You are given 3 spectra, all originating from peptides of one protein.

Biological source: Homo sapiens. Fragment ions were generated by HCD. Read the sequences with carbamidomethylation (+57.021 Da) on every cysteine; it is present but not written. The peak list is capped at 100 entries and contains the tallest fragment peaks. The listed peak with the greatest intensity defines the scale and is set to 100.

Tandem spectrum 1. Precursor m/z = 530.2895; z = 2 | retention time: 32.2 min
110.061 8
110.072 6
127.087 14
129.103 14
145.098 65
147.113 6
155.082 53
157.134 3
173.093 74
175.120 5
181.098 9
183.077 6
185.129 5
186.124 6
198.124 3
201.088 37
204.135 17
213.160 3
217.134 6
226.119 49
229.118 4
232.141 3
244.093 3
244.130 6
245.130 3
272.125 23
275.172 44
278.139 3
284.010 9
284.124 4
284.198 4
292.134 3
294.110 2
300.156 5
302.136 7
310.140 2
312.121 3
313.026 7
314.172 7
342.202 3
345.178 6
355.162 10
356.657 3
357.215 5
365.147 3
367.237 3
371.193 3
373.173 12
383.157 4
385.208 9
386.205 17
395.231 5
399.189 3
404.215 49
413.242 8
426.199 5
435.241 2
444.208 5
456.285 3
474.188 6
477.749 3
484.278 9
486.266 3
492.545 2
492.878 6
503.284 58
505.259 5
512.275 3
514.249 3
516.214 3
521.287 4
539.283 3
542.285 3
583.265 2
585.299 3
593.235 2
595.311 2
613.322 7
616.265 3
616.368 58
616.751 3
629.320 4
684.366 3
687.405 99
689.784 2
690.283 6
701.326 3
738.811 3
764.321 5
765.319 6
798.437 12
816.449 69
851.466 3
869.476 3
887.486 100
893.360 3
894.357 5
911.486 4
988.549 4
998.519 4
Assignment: ATAEALVEAGK
Confidence in the match: near certain
Annotation:
  147.113 y1+
  204.135 y2+
  275.172 y3+
  404.215 y4+
  503.284 y5+
  616.368 y6+
  687.405 y7+
  816.449 y8+
  887.486 y9+
  173.093 b2+
  244.130 b3+
  373.173 b4+
  444.208 b5+
  129.103 y1-H2O+
  186.124 y2-H2O+
  386.205 y4-H2O+
  798.437 y8-H2O+
  869.476 y9-H2O+
  435.241 y9-H2O++
  155.082 b2-H2O+
  226.119 b3-H2O+
  355.162 b4-H2O+
  426.199 b5-H2O+
  539.283 b6-H2O+
  145.098 a2+
  345.178 a4+
  521.287 precursor-H2O++
  157.134 AL-CO internal
  183.077 AE-H2O internal
  185.129 AL internal
  201.088 AE internal
  213.160 LV internal
  229.118 VE internal
  272.125 AEA internal
  284.124 TAE-H2O internal
  284.198 ALV internal
  300.156 VEA internal
  302.136 TAE internal
  314.172 EAL internal
  342.202 LVE internal
  385.208 AEAL internal
  413.242 EALV internal

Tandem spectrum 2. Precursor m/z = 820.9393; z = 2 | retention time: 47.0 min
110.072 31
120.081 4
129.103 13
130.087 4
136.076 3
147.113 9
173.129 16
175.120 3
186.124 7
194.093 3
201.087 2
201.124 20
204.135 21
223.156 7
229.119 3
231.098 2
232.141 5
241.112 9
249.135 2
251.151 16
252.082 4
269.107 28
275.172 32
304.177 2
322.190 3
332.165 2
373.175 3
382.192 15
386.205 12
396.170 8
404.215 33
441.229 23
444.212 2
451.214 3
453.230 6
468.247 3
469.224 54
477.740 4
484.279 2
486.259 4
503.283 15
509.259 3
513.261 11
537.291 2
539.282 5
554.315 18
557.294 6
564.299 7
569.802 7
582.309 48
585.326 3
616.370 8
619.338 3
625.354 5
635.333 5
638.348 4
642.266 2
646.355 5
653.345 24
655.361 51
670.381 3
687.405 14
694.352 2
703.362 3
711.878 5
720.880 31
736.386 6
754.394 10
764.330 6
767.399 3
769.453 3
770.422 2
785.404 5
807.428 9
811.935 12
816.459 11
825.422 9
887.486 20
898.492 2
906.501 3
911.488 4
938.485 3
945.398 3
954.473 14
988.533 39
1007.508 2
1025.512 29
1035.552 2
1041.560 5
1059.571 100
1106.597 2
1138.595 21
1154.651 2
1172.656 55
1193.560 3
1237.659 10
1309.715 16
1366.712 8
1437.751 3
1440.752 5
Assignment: TVMHLATAEALVEAGK
Confidence in the match: near certain
Annotation:
  147.113 y1+
  204.135 y2+
  275.172 y3+
  404.215 y4+
  503.283 y5+
  616.370 y6+
  687.405 y7+
  887.486 y9+
  988.533 y10+
  1059.571 y11+
  1172.656 y12+
  1309.715 y13+
  655.361 y13++
  1440.752 y14+
  720.880 y14++
  770.422 y15++
  201.124 b2+
  332.165 b3+
  469.224 b4+
  582.309 b5+
  653.345 b6+
  754.394 b7+
  954.473 b9+
  477.740 b9++
  1025.512 b10+
  513.261 b10++
  1138.595 b11+
  569.802 b11++
  1237.659 b12+
  619.338 b12++
  1366.712 b13+
  1437.751 b14+
  129.103 y1-H2O+
  130.087 y1-NH3+
  186.124 y2-H2O+
  386.205 y4-H2O+
  486.259 y5-NH3+
  670.381 y7-NH3+
  1041.560 y11-H2O+
  1154.651 y12-H2O+
  646.355 y13-H2O++
  711.878 y14-H2O++
  451.214 b4-H2O+
  564.299 b5-H2O+
  635.333 b6-H2O+
  736.386 b7-H2O+
  807.428 b8-H2O+
  1007.508 b10-H2O+
  173.129 a2+
  441.229 a4+
  554.315 a5+
  625.354 a6+
  811.935 precursor-H2O++
  201.087 AE internal
  223.156 HL-CO internal
  229.119 VE internal
  241.112 MH-CO internal
  251.151 HL internal
  269.107 MH internal
  322.190 HLA internal
  373.175 ATAE internal
  382.192 MHL internal
  453.230 MHLA internal
  110.072 immonium H

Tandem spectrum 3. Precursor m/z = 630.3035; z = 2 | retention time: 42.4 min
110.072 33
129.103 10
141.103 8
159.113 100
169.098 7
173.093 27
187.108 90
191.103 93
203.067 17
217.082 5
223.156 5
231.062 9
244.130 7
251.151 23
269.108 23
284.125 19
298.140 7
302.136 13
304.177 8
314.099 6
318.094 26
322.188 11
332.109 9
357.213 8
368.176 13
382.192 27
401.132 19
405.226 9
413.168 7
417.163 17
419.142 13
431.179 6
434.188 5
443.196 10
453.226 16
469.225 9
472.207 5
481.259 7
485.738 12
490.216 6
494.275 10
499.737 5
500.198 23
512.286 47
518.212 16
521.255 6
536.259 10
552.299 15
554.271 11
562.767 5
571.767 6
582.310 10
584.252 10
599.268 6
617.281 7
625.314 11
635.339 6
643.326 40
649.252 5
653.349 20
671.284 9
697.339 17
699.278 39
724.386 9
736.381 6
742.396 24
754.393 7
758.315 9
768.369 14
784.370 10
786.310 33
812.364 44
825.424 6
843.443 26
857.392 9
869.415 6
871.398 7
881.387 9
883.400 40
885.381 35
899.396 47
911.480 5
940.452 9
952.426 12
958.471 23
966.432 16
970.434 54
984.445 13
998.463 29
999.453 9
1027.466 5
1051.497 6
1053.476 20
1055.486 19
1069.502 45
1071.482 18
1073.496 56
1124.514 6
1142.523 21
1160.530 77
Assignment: VSDDTVMHLATA
Confidence in the match: near certain
Annotation:
  191.103 y2+
  512.286 y5+
  643.326 y6+
  742.396 y7+
  843.443 y8+
  958.471 y9+
  1073.496 y10+
  1160.530 y11+
  187.108 b2+
  302.136 b3+
  417.163 b4+
  518.212 b5+
  617.281 b6+
  885.381 b8+
  443.196 b8++
  998.463 b9+
  499.737 b9++
  1069.502 b10+
  173.093 y2-H2O+
  244.130 y3-H2O+
  357.213 y4-H2O+
  494.275 y5-H2O+
  625.314 y6-H2O+
  724.386 y7-H2O+
  940.452 y9-H2O+
  1055.486 y10-H2O+
  1142.523 y11-H2O+
  571.767 y11-H2O++
  169.098 b2-H2O+
  284.125 b3-H2O+
  500.198 b5-H2O+
  599.268 b6-H2O+
  434.188 b8-H2O++
  1051.497 b10-H2O+
  159.113 a2+
  490.216 a5+
  857.392 a8+
  203.067 SD internal
  217.082 DT internal
  223.156 HL-CO internal
  231.062 DD internal
  251.151 HL internal
  269.108 MH internal
  314.099 DDT-H2O internal
  318.094 SDD internal
  322.188 HLA internal
  332.109 DDT internal
  368.176 VMH internal
  382.192 MHL internal
  419.142 SDDT internal
  431.179 DDTV internal
  469.225 TVMH internal
  481.259 VMHL internal
  110.072 immonium H

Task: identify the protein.
ADP-ribosylhydrolase ARH1 (ADPRH, P54922).

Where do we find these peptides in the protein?
VSDDTVMHLATA (53-64), TVMHLATAEALVEAGK (57-72), ATAEALVEAGK (62-72).

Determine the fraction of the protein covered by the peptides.
6% coverage, from 20 of 357 residues.